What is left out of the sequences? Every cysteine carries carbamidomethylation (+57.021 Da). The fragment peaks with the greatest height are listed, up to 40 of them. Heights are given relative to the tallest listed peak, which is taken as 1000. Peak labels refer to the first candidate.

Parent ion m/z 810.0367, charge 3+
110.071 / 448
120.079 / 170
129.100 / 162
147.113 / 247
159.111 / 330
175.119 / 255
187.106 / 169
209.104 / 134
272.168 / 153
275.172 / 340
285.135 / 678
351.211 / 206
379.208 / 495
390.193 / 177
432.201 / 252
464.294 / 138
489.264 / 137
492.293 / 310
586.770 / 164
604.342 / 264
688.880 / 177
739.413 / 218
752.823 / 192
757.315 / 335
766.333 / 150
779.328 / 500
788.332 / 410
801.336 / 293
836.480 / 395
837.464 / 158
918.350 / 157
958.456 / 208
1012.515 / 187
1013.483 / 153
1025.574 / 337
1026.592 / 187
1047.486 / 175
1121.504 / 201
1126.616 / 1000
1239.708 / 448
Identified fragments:
110.07  imm(H)
120.08  imm(F)
129.10  y1-H2O
147.11  y1
275.17  y3
285.14  b2
390.19  y4
432.20  b3
489.26  y5
586.77  y11²⁺
739.41  y7
1012.52  y10
Possible identities:
- FHFHWGITDDCGSEHLVDGAK (highly likely, 90%)
Modifications: only the fixed ones
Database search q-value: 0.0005
Precursor neutral mass: 2427.088 Da
Cleavage: one end was not made by the enzyme
Stretches of unproven order: F1-H2, H4-D10, G12-E14, H15-L16, G19-A20

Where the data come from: Species of origin: Bos taurus. Experimental condition: strain: Holstein; material: rumen epithelium. Digestion was done with trypsin. Acquired on Q Exactive HF with HCD.